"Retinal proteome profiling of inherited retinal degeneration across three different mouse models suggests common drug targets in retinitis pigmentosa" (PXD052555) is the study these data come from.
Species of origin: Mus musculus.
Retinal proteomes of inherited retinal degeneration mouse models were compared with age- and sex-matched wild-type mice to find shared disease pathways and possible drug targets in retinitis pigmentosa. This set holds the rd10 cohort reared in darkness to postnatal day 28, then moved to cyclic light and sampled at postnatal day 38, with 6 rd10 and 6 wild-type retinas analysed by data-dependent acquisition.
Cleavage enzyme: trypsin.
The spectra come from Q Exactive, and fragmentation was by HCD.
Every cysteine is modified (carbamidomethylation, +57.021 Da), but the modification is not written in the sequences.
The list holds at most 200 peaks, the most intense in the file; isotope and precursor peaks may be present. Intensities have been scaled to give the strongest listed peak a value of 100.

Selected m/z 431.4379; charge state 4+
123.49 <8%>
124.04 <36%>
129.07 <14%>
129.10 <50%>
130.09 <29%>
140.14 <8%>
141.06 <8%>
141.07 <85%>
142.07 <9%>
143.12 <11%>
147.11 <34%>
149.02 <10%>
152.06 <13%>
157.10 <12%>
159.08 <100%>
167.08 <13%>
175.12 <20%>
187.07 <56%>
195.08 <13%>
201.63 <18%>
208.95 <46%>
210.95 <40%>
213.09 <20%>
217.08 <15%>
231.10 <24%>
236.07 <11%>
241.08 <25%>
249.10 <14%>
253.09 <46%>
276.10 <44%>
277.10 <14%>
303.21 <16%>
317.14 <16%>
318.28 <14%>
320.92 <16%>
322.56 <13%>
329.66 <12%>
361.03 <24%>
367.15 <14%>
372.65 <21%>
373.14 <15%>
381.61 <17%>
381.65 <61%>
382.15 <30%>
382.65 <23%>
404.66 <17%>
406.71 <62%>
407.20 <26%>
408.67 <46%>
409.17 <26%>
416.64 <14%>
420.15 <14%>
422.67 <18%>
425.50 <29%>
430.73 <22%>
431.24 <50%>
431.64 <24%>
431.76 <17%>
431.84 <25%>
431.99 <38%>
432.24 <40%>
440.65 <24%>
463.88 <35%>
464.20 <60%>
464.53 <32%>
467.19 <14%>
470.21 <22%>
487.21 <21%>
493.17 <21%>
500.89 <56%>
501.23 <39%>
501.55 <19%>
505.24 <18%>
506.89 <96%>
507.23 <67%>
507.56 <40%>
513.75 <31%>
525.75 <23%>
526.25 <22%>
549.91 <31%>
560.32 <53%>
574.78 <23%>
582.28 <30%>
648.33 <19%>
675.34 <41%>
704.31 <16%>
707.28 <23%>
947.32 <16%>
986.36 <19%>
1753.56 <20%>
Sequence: GEEEDHVDHDQERK
ID confidence: secure
Modifications: none; Error: -0.9 ppm; Backbone bonds with an ion: 9 of 13; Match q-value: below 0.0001; Order not fixed by the main ion series: G1-E2, E4-D5, V7-D8, Q11-E12
Fragment assignments: 129.10 is y1-H2O | 130.09 is y1-NH3 | 147.11 is y1 | 159.08 is a2 | 187.07 is b2 | 303.21 is y2 | 329.66 is y5-NH3 2+ | 406.71 is y6 2+ | 467.19 is int. DHVD | 505.24 is y8-NH3 2+ | 513.75 is y8 2+ | 560.32 is y4 | 582.28 is y9 2+ | 675.34 is y5 | 704.31 is y11 2+